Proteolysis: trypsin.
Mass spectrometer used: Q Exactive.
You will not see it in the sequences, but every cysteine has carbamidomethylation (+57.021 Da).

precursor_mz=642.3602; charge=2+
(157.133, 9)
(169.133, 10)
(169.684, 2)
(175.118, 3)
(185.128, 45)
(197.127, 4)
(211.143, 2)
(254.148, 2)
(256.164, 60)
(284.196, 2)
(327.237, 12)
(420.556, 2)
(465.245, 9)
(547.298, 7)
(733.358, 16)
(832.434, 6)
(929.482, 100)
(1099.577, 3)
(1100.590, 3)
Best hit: IAAVPVGEAMLGR 0.99
Modifications: none
Elemental formula: C56H98N16O16S
Monoisotopic mass: 1282.7067 Da
Mass error: -0.7 ppm
Explained intensity: 93%
Backbone bonds with an ion: 7 of 12
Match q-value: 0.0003
Peak annotations: 175.118 -> y1, 547.298 -> y5, 733.358 -> y7, 832.434 -> y8, 929.482 -> y9, 465.245 -> y9^2, 1099.577 -> y11, 185.128 -> b2, 256.164 -> b3, 157.133 -> a2, 169.133 -> int. VP-CO, 197.127 -> int. VP, 254.148 -> int. PVG, 1100.590 -> y11 isotope